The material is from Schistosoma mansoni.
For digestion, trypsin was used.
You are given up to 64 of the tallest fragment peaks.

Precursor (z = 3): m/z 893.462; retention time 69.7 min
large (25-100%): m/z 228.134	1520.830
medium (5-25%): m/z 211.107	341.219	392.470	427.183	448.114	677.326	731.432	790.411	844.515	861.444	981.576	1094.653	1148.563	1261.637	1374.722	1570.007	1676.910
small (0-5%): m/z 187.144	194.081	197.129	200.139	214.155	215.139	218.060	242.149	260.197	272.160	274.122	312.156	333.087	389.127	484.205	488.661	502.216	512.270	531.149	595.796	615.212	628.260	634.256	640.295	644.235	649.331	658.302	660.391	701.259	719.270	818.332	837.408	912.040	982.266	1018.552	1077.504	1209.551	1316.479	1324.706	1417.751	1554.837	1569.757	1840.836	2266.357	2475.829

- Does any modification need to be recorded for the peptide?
  Yes - carbamidomethylation on C4.

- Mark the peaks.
  187.144 (y3 2+); 197.129 (internal VP); 200.139 (a2); 211.107 (b2-NH3); 214.155 (internal QI-CO); 215.139 (internal TL); 218.060 (internal C(+57.02)G); 228.134 (b2); 242.149 (internal QI); 260.197 (y2); 272.160 (internal TLG); 274.122 (internal IC(+57.02)); 312.156 (internal PVD); 333.087 (internal C(+57.02)GD); 341.219 (b3); 389.127 (internal GDDT); 427.183 (internal PVDD); 448.114 (internal C(+57.02)GDD); 660.391 (y6); 677.326 (internal PVDDLH); 731.432 (y7); 844.515 (y8); 981.576 (y9); 1094.653 (y10); 1324.706 (y12); 1520.830 (y14); 1676.910 (y16)

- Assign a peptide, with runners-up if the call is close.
  VQIC(+57.02)GDDTLGVPVDDLHLASEALIK
Posterior probability: 0.99

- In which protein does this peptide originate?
  AMP deaminase (A0A5K4F3M5), residues 231 to 255.